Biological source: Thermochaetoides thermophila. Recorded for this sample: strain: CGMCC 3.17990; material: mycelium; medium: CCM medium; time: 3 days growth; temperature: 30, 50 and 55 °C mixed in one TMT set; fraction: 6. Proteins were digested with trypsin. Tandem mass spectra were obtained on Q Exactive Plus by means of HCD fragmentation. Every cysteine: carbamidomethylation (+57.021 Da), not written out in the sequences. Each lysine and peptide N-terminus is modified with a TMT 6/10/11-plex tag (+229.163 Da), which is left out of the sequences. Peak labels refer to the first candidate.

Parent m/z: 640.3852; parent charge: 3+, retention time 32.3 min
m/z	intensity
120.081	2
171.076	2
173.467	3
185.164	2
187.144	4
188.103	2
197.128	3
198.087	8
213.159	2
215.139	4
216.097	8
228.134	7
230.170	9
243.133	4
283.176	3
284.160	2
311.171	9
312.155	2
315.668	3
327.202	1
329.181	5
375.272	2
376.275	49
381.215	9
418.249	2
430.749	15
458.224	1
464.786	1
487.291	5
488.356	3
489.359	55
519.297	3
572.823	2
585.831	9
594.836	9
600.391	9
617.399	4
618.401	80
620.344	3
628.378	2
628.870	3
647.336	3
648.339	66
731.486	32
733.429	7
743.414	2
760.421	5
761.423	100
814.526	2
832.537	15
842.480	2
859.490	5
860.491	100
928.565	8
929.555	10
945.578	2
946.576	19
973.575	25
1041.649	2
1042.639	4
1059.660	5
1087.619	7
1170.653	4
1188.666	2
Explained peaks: 185.164: internal IV-CO, 187.144: internal TL-CO, 188.103: internal NT-CO, 197.128: internal TL-H2O, 198.087: internal NT-H2O, 213.159: internal IV, 215.139: internal TL, 216.097: internal NT, 228.134: internal IN, 230.170: whole tag, 243.133: internal EI, 311.171: internal INT-H2O, 327.202: internal VIN, 329.181: internal INT, 376.275: y1, 418.249: b2, 458.224: internal NTLE, 464.786: y6-H2O++, 489.359: y2, 519.297: b3, 600.391: y3-H2O, 618.401: y3, 620.344: a4, 648.339: b4, 731.486: y4, 733.429: a5, 743.414: b5-H2O, 761.423: b5, 814.526: y5-H2O, 832.537: y5, 842.480: b6-H2O, 860.491: b6, 928.565: y6-H2O, 929.555: y6-NH3, 945.578: a7, 946.576: y6, 973.575: b7, 1041.649: y7-H2O, 1042.639: y7-NH3, 1059.660: y7, 1087.619: b8, 1170.653: b9-H2O, 1188.666: b9
Peptide candidates:
1) STTEIVINTLELK, near certain
Formula: C80[13C]8H153N17[15N]2O27
Calculated mass: 1918.1392 Da
Matched intensity: 88%
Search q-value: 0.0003
Protein's organism: Chaetomium thermophilum
Order not shown by the fragments: S1-T2